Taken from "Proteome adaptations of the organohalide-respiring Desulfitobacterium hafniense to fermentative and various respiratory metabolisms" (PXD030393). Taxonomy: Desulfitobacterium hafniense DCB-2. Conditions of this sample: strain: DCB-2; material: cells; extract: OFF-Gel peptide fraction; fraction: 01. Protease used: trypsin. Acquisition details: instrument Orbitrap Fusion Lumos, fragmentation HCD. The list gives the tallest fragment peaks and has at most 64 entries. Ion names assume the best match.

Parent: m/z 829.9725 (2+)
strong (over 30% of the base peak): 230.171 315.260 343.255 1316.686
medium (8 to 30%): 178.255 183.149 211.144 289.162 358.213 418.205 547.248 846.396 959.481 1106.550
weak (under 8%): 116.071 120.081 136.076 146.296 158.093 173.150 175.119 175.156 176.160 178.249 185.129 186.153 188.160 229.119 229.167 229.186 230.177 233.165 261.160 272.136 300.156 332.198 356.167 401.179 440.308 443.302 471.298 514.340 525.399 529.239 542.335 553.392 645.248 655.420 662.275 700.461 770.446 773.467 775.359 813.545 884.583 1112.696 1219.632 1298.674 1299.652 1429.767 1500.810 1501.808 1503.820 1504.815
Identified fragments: [(175.119, "y1"), (289.162, "y3"), (418.205, "y4"), (547.248, "y5"), (662.275, "y6"), (775.359, "y7"), (846.396, "y8"), (959.481, "y9"), (1106.550, "y10"), (1219.632, "y11"), (1316.686, "y12"), (343.255, "b1"), (440.308, "b2"), (553.392, "b3"), (700.461, "b4"), (813.545, "b5"), (884.583, "b6"), (1112.696, "b8"), (158.093, "y1-NH3"), (272.136, "y3-NH3"), (401.179, "y4-NH3"), (529.239, "y5-H2O"), (645.248, "y6-NH3"), (1298.674, "y12-H2O"), (1299.652, "y12-NH3"), (315.260, "a1"), (525.399, "a3"), (183.149, "int. PL-CO"), (185.129, "int. LA"), (211.144, "int. PL"), (229.119, "int. LD"), (233.165, "int. LF-CO"), (261.160, "int. LF"), (300.156, "int. ALD"), (332.198, "int. FLA"), (358.213, "int. PLF"), (471.298, "int. PLFL"), (542.335, "int. PLFLA"), (655.420, "int. PLFLAL"), (120.081, "immonium F"), (230.171, "intact tag")]
Possible identities:
#1 [TMT6plex]-IPLFLALDEEGGR - very strong
Mods: a TMT 6/10/11-plex tag on the N-terminus | Monoisotopic mass: 1657.9242 Da | Error: +3.8 ppm | Share of listed intensity explained: 84% | Cleavages seen: 11 of 12 | Protein's organism: Desulfitobacterium hafniense | Neutral mass: 1657.930 Da